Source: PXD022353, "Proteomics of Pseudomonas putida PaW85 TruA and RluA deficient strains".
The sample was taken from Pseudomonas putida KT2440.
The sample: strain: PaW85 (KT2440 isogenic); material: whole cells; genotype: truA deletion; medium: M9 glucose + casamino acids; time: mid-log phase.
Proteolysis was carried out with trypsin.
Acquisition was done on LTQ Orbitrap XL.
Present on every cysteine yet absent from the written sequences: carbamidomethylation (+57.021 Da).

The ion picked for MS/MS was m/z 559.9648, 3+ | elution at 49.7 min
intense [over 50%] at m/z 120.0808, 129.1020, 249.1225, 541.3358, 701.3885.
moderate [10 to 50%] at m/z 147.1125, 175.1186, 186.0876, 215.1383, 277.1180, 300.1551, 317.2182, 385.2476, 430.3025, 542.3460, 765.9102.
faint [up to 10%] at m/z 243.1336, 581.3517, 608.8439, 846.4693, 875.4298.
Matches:
* FEGQLEKHQGHLVR | probable
Modifications: none
Chemical formula: C74H116N24O21
Monoisotopic mass: 1676.8747 Da
Mass error: -1.3 ppm
Share of listed intensity explained: 53%
Cleavages seen: 6 of 13
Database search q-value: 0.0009
Measured neutral mass: 1676.873 Da
Order not fixed by the main ion series: G3-Q4, L5-K7, H8-Q9, G10-V13
Peak annotations:
120.0808,F immonium
175.1186,y1
186.0876,internal GQ
215.1383,internal LE-CO
243.1336,internal LE
249.1225,a2
277.1180,b2
581.3517,y5
608.8439,y10++
701.3885,y12++
765.9102,y13++
846.4693,y7